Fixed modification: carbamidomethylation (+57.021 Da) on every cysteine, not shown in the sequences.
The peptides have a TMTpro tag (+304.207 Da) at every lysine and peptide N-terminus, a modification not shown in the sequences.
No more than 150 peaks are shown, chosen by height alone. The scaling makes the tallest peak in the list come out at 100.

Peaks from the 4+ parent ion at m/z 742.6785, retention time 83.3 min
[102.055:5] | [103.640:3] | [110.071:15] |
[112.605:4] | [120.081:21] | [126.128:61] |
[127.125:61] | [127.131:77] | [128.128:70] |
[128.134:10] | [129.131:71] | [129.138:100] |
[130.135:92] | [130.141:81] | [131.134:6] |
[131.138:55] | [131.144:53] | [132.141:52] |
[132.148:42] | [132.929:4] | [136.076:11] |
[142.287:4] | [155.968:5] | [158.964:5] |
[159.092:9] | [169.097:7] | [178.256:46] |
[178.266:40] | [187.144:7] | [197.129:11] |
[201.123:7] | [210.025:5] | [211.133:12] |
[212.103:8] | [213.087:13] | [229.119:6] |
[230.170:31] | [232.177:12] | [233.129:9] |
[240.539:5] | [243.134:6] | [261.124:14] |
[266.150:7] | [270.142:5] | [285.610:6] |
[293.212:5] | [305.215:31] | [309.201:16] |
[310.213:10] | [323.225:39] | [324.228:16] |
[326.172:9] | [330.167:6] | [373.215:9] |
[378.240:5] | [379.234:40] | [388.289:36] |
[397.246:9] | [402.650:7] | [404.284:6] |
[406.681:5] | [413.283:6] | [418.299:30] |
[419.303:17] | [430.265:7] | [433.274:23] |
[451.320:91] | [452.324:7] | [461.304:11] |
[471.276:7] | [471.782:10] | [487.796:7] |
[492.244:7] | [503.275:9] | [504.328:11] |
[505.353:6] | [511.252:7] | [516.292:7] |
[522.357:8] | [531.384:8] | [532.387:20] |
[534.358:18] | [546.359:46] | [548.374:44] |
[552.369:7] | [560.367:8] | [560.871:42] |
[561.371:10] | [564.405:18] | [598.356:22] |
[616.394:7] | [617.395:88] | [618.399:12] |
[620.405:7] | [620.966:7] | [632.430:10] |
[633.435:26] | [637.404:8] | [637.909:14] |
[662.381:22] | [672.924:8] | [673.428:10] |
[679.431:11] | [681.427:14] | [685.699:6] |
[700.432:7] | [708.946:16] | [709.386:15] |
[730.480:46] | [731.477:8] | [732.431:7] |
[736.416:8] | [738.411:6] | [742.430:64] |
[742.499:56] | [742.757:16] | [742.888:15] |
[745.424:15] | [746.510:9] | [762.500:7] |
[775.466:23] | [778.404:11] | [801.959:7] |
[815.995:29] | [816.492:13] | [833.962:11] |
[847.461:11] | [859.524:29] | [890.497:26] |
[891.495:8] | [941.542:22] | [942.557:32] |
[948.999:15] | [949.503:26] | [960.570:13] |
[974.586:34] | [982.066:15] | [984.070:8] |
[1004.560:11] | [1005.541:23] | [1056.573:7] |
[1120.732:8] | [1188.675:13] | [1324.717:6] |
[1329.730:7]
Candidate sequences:
* QLALETIDINKDPYFM[+15.9949]K (0.90)
Modified residues: oxidation on M16 | Calculated monoisotopic mass: 2966.6609 Da
Peaks accounted for: y1+ 451.32, y2+ 598.36, y3+ 745.42, y3++ 373.22, y5+ 1005.54, y5++ 503.28, y8++ 833.96, y9++ 890.50, y11++ 1004.56, b1+ 433.27, b2+ 546.36, b3+ 617.40, b4+ 730.48, b5+ 859.52, b6+ 960.57, b8+ 1188.68, b12++ 982.07, y2-CH4SO+ 534.36, y3-CH4SO+ 681.43, y5-CH4SO+ 941.54, y5-CH4SO++ 471.28, y6-CH4SO+ 1056.57, y8-CH4SO++ 801.96, b6-H2O+ 942.56, parent-NH3++++ 738.41, int TID 330.17, int NKD 662.38, int DINK 775.47, imm. E 102.06, imm. F 120.08, imm. Y 136.08, whole tag 305.22, tag reporter 126.13, tag reporter 127.13, tag reporter 127.13, tag reporter 128.13, tag reporter 128.13, tag reporter 129.13, tag reporter 129.14, tag reporter 130.14, tag reporter 130.14, tag reporter 131.13, tag reporter 131.14, tag reporter 131.14, tag reporter 132.14, tag reporter 132.15, y1+ 13C 452.32, b3+ 13C 618.40, b4+ 13C 731.48

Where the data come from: The sample was taken from Mus musculus. Enzyme: trypsin. Fragmentation: HCD; instrument: Orbitrap Fusion Lumos.